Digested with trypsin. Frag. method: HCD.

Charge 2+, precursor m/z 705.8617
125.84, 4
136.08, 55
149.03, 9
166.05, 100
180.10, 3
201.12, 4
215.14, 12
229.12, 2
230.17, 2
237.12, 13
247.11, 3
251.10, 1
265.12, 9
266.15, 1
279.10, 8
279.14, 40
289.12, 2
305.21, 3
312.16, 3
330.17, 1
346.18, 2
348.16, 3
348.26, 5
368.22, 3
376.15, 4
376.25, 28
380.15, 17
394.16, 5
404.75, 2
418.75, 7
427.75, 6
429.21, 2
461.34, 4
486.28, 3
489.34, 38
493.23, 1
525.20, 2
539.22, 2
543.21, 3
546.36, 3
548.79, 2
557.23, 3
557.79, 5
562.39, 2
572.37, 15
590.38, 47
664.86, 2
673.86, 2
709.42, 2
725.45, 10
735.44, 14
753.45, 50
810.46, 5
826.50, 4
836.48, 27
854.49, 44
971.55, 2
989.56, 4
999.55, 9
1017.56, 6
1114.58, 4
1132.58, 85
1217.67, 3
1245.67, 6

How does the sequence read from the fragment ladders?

The precursor sits at m/z 705.8617 with charge 2+, so the neutral mass is 1409.709 Da.

y ions read from the C-terminal end; the starting point is water plus a proton (19.018):
y1 166.05: +147.03 = M(+15.99)
y2 279.14: +113.09 = L/I
y3 394.16: +115.02 = D
y4 557.23: +163.07 = Y
From the last y ion up to MH+: 853.49 = an unassigned stretch

b ladder from the N-terminus, baseline proton = 1.007:
b1 376.25: +375.24 = A with the terminal +304.21
b2 489.34: +113.09 = L/I
b3 590.38: +101.04 = T
b4 753.45: +163.07 = Y
b5 854.49: +101.04 = T
b6 1017.56: +163.07 = Y
b7 1132.58: +115.02 = D
b8 1245.67: +113.09 = L/I
The gap from the last b ion to the whole peptide (MH+, less water) is 147.04, which corresponds to M(+15.99)

Peptide matched to the spectrum: [TMTpro]-AITYTYDLM[Oxidation], computed mass 1409.707 Da. Telling L from I takes more than these masses.

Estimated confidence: confident
Ions assigned: 136.08 imm(Y), 166.05 y1, 201.12 int(DL-CO), 215.14 y2-CH4SO, 229.12 int(DL), 237.12 int(TY-CO), 247.11 int(TY-H2O), 251.10 int(YD-CO), 265.12 int(TY), 279.10 int(YD), 279.14 y2, 305.21 whole tag, 330.17 y3-CH4SO, 348.26 a1, 376.15 y3-H2O, 376.25 b1, 380.15 int(TYD), 394.16 y3, 461.34 a2, 489.34 b2, 493.23 y4-CH4SO, 539.22 y4-H2O, 543.21 int(YTYD), 557.23 y4, 562.39 a3, 572.37 b3-H2O, 590.38 b3, 673.86 precursor-CH4SO 2+, 725.45 a4, 735.44 b4-H2O, 753.45 b4, 826.50 a5, 836.48 b5-H2O, 854.49 b5, 989.56 a6, 999.55 b6-H2O, 1017.56 b6, 1114.58 b7-H2O, 1132.58 b7, 1217.67 a8, 1245.67 b8